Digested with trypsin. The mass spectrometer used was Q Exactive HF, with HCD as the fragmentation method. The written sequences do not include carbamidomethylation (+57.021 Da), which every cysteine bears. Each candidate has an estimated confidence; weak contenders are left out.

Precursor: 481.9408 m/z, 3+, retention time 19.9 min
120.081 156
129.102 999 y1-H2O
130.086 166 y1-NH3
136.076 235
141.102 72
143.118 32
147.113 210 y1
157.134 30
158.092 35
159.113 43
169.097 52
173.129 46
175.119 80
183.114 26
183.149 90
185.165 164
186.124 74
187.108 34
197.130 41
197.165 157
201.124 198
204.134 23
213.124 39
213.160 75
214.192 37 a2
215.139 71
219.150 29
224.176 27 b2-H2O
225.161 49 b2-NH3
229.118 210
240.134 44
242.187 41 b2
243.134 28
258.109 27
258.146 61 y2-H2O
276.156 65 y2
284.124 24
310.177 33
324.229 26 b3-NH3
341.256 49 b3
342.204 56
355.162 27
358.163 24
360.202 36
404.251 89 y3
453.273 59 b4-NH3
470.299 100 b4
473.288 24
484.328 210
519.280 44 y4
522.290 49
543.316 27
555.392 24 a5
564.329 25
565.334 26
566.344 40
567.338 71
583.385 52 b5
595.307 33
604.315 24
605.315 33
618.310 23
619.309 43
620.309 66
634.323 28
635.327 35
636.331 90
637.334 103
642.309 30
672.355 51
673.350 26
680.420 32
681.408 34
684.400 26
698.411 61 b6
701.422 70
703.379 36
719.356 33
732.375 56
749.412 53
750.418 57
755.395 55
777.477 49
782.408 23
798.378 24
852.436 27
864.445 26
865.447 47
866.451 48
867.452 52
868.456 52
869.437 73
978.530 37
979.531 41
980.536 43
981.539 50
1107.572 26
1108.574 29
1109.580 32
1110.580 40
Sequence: KIVELDLNDKEK (prob. 0.99)
Share of listed intensity explained: 32%; Cleavages seen: 9 of 11; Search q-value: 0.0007